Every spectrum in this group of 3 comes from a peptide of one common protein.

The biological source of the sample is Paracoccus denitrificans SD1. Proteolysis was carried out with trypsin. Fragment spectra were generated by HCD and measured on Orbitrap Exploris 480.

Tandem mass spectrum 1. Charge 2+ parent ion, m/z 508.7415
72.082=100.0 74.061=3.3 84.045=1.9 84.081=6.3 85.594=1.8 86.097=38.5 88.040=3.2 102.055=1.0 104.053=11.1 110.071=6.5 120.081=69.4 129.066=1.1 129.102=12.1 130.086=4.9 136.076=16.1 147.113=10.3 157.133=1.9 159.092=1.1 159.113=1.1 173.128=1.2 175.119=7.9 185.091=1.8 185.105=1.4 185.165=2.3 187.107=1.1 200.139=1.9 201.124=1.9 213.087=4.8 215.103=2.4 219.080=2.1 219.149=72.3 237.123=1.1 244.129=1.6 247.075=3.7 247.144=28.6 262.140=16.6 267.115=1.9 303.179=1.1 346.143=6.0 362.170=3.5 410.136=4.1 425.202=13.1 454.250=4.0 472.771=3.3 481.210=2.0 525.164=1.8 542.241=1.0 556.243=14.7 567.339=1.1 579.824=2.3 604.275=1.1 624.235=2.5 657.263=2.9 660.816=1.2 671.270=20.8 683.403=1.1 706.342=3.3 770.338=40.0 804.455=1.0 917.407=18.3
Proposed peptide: VFVDMYDK
How sure: very strong
Identified fragments: 72.082 Imm-V, 84.081 Imm-K-NH3, 88.040 Imm-D, 104.053 Imm-M, 120.081 Imm-F, 129.102 y1-H2O, 130.086 y1-NH3, 136.076 Imm-Y, 147.113 y1, 187.107 int. VD-CO, 215.103 int. VD, 219.080 int. DM-CO, 219.149 a2, 244.129 y2-H2O, 247.075 int. DM, 247.144 b2, 262.140 y2, 346.143 int. VDM, 362.170 int. FVD, 410.136 int. DMY, 425.202 y3, 525.164 int. DMYD, 556.243 y4, 671.270 y5, 770.338 y6, 917.407 y7

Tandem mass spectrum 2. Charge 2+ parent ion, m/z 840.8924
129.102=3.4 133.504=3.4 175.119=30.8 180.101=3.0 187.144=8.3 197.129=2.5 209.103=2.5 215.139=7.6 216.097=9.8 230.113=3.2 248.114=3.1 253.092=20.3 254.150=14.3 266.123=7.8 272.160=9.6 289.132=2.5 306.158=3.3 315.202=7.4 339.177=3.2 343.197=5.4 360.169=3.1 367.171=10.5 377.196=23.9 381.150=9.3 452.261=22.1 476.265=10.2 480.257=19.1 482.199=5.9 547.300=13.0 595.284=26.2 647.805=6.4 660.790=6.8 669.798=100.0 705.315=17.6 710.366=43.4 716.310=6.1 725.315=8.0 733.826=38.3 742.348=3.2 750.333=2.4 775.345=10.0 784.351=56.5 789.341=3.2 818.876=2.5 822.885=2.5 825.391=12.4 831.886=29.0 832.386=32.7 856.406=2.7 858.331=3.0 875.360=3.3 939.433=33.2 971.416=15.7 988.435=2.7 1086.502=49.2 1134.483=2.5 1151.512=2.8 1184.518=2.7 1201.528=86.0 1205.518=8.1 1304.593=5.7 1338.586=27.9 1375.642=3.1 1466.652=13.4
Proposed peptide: ITGAHDFNDYAVAMR
How sure: very strong
Identified fragments: 175.119 y1, 187.144 a2, 197.129 b2-H2O, 209.103 int. AH, 215.139 b2, 230.113 int. TGA, 253.092 int. HD, 254.150 b3-H2O, 266.123 int. GAH, 272.160 b3, 289.132 y2-NH3, 306.158 y2, 315.202 a4, 343.197 b4, 360.169 y3-NH3, 367.171 int. TGAH, 377.196 y3, 381.150 int. GAHD, 452.261 a5, 476.265 y4, 480.257 b5, 547.300 y5, 595.284 b6, 660.790 y11-H2O 2+, 669.798 y11 2+, 705.315 y12 2+, 710.366 y6, 725.315 y13-NH3 2+, 733.826 y13 2+, 742.348 b7, 775.345 y14-H2O 2+, 784.351 y14 2+, 825.391 y7, 831.886 parent-H2O 2+, 832.386 parent-NH3 2+, 939.433 y8, 971.416 b9, 1086.502 y9, 1134.483 b10, 1201.528 y10, 1205.518 b11, 1304.593 b12, 1338.586 y11, 1466.652 y13

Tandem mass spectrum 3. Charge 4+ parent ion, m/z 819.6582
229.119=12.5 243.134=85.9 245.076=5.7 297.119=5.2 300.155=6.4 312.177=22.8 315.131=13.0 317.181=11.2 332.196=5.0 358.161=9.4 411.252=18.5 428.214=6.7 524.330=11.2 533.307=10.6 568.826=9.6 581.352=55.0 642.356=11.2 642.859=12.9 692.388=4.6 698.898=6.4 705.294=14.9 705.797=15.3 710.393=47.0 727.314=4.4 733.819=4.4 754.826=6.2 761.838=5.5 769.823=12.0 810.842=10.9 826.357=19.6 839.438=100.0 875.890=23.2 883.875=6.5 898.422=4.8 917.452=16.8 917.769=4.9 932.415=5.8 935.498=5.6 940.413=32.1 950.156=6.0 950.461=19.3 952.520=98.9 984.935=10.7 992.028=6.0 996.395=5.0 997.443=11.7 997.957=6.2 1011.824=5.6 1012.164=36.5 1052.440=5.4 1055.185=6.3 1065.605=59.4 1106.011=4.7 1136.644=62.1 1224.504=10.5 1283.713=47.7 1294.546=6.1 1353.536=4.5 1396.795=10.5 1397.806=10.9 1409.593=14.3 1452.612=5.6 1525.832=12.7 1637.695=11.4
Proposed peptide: LEGQVEDDHDGVLDEVEIFALLEEGLVHR
How sure: very strong
Identified fragments: 229.119 int. VE, 243.134 b2, 245.076 int. ED, 297.119 int. EGQ-H2O, 300.155 b3, 312.177 y2, 315.131 int. EGQ, 332.196 int. IFA, 358.161 int. LDE, 411.252 y3, 428.214 b4, 524.330 y4, 533.307 y9 2+, 568.826 y10 2+, 581.352 y5, 642.356 y11 2+, 642.859 y11 2+ 13C, 692.388 y6-H2O, 698.898 y12 2+, 710.393 y6, 761.838 b14 2+, 826.357 b15 2+, 839.438 y7, 875.890 b16 2+, 935.498 y8-NH3, 940.413 b17 2+, 952.520 y8, 1011.824 y27 3+, 1065.605 y9, 1106.011 b20 2+, 1136.644 y10, 1283.713 y11, 1294.546 b12, 1396.795 y12, 1397.806 y12 13C, 1525.832 y13

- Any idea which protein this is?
  Valine--tRNA ligase (valS, A1B4H8).

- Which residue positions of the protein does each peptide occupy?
  VFVDMYDK (170-177), ITGAHDFNDYAVAMR (309-323), LEGQVEDDHDGVLDEVEIFALLEEGLVHR (507-535).

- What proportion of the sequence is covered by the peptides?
  Residue count: 52 covered of 1030 total (5%).